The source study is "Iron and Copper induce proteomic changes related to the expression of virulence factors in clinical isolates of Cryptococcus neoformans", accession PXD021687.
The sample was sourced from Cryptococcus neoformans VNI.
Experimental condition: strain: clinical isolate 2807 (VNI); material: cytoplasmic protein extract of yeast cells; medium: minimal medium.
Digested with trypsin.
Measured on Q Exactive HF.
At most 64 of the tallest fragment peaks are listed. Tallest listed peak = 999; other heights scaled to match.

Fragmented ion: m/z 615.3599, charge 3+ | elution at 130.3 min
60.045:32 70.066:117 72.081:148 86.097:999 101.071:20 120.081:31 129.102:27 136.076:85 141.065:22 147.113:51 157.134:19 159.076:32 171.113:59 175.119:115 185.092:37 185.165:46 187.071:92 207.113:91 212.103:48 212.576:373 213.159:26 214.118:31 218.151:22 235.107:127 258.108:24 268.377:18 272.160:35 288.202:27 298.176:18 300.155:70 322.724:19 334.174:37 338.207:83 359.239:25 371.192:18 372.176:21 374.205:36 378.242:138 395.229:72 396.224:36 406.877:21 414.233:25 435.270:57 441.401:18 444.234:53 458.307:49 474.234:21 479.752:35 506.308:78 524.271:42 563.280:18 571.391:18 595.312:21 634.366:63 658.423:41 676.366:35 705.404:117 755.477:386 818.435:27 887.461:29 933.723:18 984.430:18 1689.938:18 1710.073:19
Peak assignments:
60.045: imm(S)
70.066: imm(P)
72.081: imm(V)
86.097: imm(L/I)
136.076: imm(Y)
141.065: internal AS-H2O
159.076: internal AS
171.113: internal AV
175.119: y_1
185.092: internal PS
185.165: internal LV-CO
207.113: a_2
213.159: internal LV
235.107: b_2
272.160: internal SAL
298.176: internal LPS
334.174: b_3
359.239: y_3
378.242: y_7^2
458.307: y_4
474.234: b_5-H2O
563.280: b_6
571.391: y_5
658.423: y_6
676.366: b_7
755.477: y_7
818.435: b_9
887.461: b_10-H2O
Proposed sequence: YAVASALAASALPSLVLAR (99%)
Matched intensity: 62%
Residues the ladder does not order: Y1-A2, A4-A6, S10-L12, L17-A18